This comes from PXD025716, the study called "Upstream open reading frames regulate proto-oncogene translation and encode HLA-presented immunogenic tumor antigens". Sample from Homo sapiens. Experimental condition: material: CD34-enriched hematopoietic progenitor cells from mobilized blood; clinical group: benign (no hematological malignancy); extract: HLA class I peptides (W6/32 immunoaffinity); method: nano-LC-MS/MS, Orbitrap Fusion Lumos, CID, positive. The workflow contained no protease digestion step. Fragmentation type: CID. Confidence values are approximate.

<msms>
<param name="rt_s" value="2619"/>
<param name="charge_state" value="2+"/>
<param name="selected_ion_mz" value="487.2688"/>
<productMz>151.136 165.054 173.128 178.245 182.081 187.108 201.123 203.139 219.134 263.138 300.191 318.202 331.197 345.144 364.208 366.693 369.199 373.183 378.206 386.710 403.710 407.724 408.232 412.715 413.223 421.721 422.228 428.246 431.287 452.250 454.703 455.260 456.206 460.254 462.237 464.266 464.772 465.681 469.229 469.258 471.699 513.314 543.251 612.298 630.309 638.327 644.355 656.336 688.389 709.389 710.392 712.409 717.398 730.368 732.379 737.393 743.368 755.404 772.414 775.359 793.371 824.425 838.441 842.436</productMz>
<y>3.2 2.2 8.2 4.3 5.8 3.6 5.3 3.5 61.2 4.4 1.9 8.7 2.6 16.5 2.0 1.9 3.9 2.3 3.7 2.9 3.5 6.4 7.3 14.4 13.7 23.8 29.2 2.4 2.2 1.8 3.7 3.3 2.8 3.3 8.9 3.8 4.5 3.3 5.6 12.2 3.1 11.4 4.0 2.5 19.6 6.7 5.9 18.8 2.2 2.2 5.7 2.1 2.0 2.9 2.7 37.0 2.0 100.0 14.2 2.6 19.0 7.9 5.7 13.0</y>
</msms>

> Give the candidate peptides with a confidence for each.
{"EREGALVSL": "near certain, 99%"}

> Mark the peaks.
187.11 (int(VS)), 201.12 (y2-H2O+), 219.13 (y2+), 300.19 (y3-H2O+), 318.20 (y3+), 369.20 (b7-H2O++), 378.21 (b7++), 412.72 (b8-H2O++), 421.72 (b8++), 431.29 (y4+), 543.25 (b5+), 638.33 (b6-H2O+), 656.34 (b6+), 688.39 (y7+), 737.39 (b7-H2O+), 755.40 (b7+), 824.43 (b8-H2O+), 842.44 (b8+)

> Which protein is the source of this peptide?
Transmembrane and coiled-coil domain-containing protein 6 (TMCO6, Q96DC7), residues 82 to 90.

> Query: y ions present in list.
y2, y3, y4 and y7.